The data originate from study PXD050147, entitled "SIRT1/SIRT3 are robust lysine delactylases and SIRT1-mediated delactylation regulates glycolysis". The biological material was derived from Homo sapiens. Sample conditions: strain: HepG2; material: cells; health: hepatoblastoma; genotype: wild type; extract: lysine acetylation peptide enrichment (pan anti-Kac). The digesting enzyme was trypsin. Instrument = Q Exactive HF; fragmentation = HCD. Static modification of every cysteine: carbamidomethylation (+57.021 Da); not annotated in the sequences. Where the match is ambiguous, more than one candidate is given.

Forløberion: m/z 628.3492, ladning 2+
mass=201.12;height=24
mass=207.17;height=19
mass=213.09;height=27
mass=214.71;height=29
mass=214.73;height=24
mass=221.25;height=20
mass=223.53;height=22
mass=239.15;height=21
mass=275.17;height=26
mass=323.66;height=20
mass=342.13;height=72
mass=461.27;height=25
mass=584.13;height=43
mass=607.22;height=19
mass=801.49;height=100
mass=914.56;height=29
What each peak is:
y2 275.17
y4 461.27
y7 801.49
y8 914.56
b2 213.09
b3 342.13
Assignment: DPELGLK(+42.01)SVQK
Confidence in the match: 99%
Other candidates: -
PTMs: acetylation on K7 | Chemical formula: C55H94N14O19 | Mass error: +1.5 ppm | Bonds covered: 5 of 10 | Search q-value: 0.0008 | Source protein: Elongation factor Tu, mitochondrial (TUFM, P49411) | Residues: 231-241 | Residues the ladder does not order: D1-P2, G5-K7, S8-V9, Q10-K11